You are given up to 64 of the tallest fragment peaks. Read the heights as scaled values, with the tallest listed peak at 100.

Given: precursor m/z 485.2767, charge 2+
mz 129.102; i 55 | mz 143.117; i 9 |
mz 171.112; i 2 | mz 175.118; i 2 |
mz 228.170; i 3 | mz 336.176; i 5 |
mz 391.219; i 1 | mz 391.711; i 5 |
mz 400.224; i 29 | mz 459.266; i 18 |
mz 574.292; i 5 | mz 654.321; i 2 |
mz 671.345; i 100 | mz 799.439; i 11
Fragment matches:
- a2, 143.117
- b2, 171.112
- y1, 175.118
- internal-VK, 228.170
- y6++, 336.176
- y7-H2O++, 391.219
- y7-NH3++, 391.711
- y7++, 400.224
- y4, 459.266
- y5, 574.292
- y6-NH3, 654.321
- y6, 671.345
- y7, 799.439
ID: AVKPDGVQR (prob. 99%)
Modified residues: none | Formula: C41H72N14O13 | Monoisotopic mass: 968.5403 Da | Mass error: -1.5 ppm | Bond coverage: 5 of 8 | Neutral mass: 968.539 Da | Termini: one end was not made by the enzyme

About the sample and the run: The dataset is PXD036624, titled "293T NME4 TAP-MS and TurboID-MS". The sample was prepared from Homo sapiens. Sample conditions: strain: HEK293T; material: cells; treatment: bait: NME4. Digest: trypsin. Fragment spectra were generated by HCD and measured on Q Exactive HF.